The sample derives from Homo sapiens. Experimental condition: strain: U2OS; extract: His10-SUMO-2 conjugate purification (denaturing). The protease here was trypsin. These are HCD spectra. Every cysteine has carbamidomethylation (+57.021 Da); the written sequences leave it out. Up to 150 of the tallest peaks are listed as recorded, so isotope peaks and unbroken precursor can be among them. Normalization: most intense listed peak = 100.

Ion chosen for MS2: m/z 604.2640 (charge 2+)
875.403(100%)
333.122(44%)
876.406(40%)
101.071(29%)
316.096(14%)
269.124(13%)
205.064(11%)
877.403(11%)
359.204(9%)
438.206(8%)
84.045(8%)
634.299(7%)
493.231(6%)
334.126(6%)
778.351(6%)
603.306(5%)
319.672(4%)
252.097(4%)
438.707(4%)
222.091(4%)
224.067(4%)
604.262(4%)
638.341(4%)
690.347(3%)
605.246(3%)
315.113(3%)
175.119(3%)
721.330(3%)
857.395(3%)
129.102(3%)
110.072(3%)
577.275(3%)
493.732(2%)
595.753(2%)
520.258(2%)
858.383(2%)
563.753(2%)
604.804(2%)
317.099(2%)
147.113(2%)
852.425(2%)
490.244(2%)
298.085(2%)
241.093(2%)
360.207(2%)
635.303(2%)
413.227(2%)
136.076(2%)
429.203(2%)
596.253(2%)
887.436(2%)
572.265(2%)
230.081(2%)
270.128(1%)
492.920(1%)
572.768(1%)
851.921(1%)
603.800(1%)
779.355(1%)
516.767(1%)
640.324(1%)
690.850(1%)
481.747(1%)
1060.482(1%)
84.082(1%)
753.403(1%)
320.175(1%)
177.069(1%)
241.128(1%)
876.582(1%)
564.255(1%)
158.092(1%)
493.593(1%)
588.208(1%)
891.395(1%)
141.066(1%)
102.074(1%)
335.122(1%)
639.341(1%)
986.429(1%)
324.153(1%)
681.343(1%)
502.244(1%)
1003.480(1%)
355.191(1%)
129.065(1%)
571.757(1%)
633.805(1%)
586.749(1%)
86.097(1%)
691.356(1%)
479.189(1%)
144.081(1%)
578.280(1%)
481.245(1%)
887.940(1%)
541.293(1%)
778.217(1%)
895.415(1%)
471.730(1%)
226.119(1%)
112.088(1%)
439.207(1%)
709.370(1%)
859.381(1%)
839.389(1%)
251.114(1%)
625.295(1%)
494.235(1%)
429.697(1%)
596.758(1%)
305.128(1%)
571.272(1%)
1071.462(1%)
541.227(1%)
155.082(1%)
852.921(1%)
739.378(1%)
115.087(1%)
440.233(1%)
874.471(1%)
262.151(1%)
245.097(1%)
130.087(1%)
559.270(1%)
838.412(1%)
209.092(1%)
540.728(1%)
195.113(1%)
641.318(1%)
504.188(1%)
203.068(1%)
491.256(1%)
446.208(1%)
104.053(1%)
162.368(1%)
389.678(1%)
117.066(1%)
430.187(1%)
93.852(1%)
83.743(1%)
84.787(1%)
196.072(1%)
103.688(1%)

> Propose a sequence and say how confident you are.
M[Oxidation]GQPGSGSMPSR, probability 99%

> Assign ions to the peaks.
875.403: y9 | 333.122: b3 | 876.406: y9 M+1 | 101.071: immonium Q | 316.096: b3-NH3 | 269.124: b3-CH4SO | 205.064: b2 | 877.403: y9 M+2 | 359.204: y3 | 438.206: y9²⁺ | 84.045: immonium Q-NH3 | 634.299: y6 | 493.231: y10-H2O²⁺ | 334.126: b3 M+1 | 778.351: y8 | 438.707: y9²⁺ M+1 | 604.262: precursor²⁺ | 315.113: b3-H2O | 175.119: y1 | 721.330: y7 | 857.395: y9-H2O | 577.275: y5 | 493.732: y10-H2O²⁺ M+1 | 595.753: precursor-NH3²⁺ | 858.383: y9-NH3 | 317.099: b3-NH3 M+1 | 490.244: y4 | 360.207: y3 M+1 | 635.303: y6 M+1 | 429.203: y9-H2O²⁺ | 596.253: precursor-NH3²⁺ M+1 | 572.265: precursor-CH4SO²⁺ | 270.128: b3-CH4SO M+1 | 572.768: precursor-CH4SO²⁺ M+1 | 779.355: y8 M+1 | 1060.482: y11 | 177.069: a2 | 158.092: y1-NH3 | 141.066: b2-CH4SO | 102.074: immonium Q M+1 | 986.429: y10-NH3 | 578.280: y5 M+1 | 226.119: int QP | 112.088: immonium R-NH3 | 439.207: y9²⁺ M+2 | 859.381: y9-NH3 M+1 | 494.235: y10-H2O²⁺ M+2 | 429.697: y9-NH3²⁺ | 596.758: precursor-NH3²⁺ M+2 | 305.128: a3 | 155.082: int PG | 262.151: y2 | 559.270: y5-H2O | 104.053: immonium M | 389.678: y8²⁺